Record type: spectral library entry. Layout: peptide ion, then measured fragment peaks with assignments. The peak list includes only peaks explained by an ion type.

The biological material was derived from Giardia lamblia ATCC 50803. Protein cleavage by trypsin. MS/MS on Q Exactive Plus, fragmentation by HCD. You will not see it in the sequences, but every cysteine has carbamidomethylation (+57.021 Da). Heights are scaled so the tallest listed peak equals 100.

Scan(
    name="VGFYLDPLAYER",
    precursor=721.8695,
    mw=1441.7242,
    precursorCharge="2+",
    mz_values=[120.081, 129.102, 136.076, 157.097, 175.119, 249.159, 277.154, 283.144, 304.165, 311.139, 368.160, 392.182, 439.234, 467.227, 481.243, 538.264, 748.398, 863.425, 976.509, 1139.572, 1343.669],
    intensity_values=[72.5, 4.1, 36.0, 6.1, 14.6, 7.1, 5.1, 14.9, 25.4, 8.2, 13.8, 5.5, 11.1, 7.6, 4.8, 5.7, 100.0, 35.4, 28.6, 17.1, 5.2],
    assignment=["imm F", "a2", "imm Y", "b2", "y1", "int. YL-CO", "int. YL", "int. FY-CO", "b3", "int. FY", "int. GFY", "int. YLD", "a4", "b4", "int. GFYL", "y4", "y6", "y7", "b9", "b10", "y11"]
)
Probability: 0.99

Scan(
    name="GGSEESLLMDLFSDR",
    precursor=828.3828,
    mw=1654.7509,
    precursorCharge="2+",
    mz_values=[175.119, 313.114, 346.124, 377.179, 442.157, 524.247, 637.331, 752.359, 883.397, 996.482, 1109.567, 1196.598, 1325.641],
    intensity_values=[30.7, 25.9, 13.0, 22.7, 14.1, 22.8, 43.2, 46.3, 92.0, 100.0, 33.2, 58.7, 24.6],
    assignment=["y1", "b4-H2O", "int. SEE", "y3", "b5-H2O", "y4", "y5", "y6", "y7", "y8", "y9", "y10", "y11"]
)
Probability: 0.99

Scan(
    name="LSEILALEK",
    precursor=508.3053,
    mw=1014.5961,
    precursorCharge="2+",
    mz_values=[86.097, 102.055, 129.102, 130.086, 147.113, 173.128, 183.113, 199.181, 201.123, 215.139, 217.082, 227.175, 243.134, 258.145, 276.155, 298.212, 312.155, 330.165, 356.217, 389.239, 427.255, 460.277, 573.360, 686.445, 815.488, 884.514, 902.520],
    intensity_values=[100.0, 7.3, 5.1, 2.8, 5.2, 22.1, 7.0, 5.5, 13.7, 3.0, 3.6, 2.9, 2.7, 3.4, 5.5, 2.6, 8.7, 5.2, 2.2, 7.2, 6.0, 10.3, 14.8, 10.6, 14.2, 2.7, 19.1],
    assignment=["imm L/I", "imm E", "y1-H2O", "y1-NH3", "y1", "a2", "b2-H2O", "int. IL-CO", "b2", "int. EI-CO", "int. SE", "int. IL", "int. EI", "y2-H2O", "y2", "int. ILA", "b3-H2O", "b3", "int. EIL", "y3", "int. EILA", "y4", "y5", "y6", "y7", "y8-H2O", "y8"]
)
Probability: 0.99